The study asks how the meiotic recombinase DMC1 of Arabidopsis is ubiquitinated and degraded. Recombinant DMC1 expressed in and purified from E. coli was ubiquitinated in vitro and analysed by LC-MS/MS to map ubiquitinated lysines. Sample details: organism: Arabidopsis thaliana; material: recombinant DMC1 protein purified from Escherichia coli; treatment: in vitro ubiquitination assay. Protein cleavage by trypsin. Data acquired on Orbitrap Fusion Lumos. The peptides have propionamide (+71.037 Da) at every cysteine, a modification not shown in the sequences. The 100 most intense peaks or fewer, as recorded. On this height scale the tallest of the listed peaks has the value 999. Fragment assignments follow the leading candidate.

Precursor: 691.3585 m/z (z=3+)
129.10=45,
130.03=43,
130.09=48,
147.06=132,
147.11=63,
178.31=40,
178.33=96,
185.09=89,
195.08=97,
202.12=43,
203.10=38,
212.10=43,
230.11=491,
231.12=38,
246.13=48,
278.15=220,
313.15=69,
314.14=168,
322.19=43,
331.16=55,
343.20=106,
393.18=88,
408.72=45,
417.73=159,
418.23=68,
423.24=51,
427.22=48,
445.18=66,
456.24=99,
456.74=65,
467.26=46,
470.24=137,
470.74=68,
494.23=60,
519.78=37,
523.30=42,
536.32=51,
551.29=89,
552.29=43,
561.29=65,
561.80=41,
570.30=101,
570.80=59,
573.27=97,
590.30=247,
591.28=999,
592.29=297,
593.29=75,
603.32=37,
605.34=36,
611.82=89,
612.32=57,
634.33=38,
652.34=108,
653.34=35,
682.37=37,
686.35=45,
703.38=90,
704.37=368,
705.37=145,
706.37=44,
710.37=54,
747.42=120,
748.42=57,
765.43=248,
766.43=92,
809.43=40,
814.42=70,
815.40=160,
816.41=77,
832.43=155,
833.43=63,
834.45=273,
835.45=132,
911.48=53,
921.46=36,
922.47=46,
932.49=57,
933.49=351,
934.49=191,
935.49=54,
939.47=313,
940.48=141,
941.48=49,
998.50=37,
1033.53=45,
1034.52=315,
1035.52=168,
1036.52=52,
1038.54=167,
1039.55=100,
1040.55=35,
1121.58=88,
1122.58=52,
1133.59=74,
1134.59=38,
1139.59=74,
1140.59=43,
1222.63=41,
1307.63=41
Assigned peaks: 147.11 y(1), 278.15 y(2), 393.18 y(3), 494.23 y(4), 591.28 y(5), 704.37 y(6), 832.43 y(7), 1034.52 y(9), 1133.59 y(10), 1307.63 y(11), 230.11 b(2), 343.20 b(3), 551.29 b(5), 652.34 b(6), 765.43 b(7), 939.47 b(8), 470.24 b(8)^2, 1038.54 b(9), 519.78 b(9)^2, 1139.59 b(10), 570.30 b(10)^2, 129.10 y(1)-18, 130.09 y(1)-17, 573.27 y(5)-18, 686.35 y(6)-18, 814.42 y(7)-18, 815.40 y(7)-17, 212.10 b(2)-18, 634.33 b(6)-18, 747.42 b(7)-18, 921.46 b(8)-18, 1121.58 b(10)-18, 561.29 b(10)-18^2, 1222.63 b(11)-18, 611.82 b(11)-18^2, 202.12 a(2), 523.30 a(5), 911.48 a(8), 185.09 int. TT-18, 203.10 int. TT, 313.15 int. TTQ-18, 314.14 int. PTN[Deamidated], 322.19 int. LAH, 331.16 int. TTQ, 423.24 int. LAHT, 427.22 int. LPTN[Deamidated], 445.18 int. PTN[Deamidated]M, 231.12 b(2) 13C, 470.74 b(8)^2 13C, 561.80 b(10)-18^2 13C, 570.80 b(10)^2 13C, 592.29 y(5) 13C, 593.29 y(5) 13C2, 612.32 b(11)-18^2 13C, 653.34 b(6) 13C, 705.37 y(6) 13C, 706.37 y(6) 13C2, 748.42 b(7)-18 13C, 766.43 b(7) 13C, 816.41 y(7)-17 13C, 833.43 y(7) 13C, 940.48 b(8) 13C, 941.48 b(8) 13C2, 1035.52 y(9) 13C, 1036.52 y(9) 13C2, 1039.55 b(9) 13C, 1040.55 b(9) 13C2, 1122.58 b(10)-18 13C, 1134.59 y(10) 13C, 1140.59 b(10) 13C
Putative peptide: TQLAHTLCVTTQLPTN[Deamidated]MK - 99%
Calculated mass: 2071.0442 Da
Error: +4.6 ppm
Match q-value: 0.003
Residues the ladder does not order: T1-Q2, A4-H5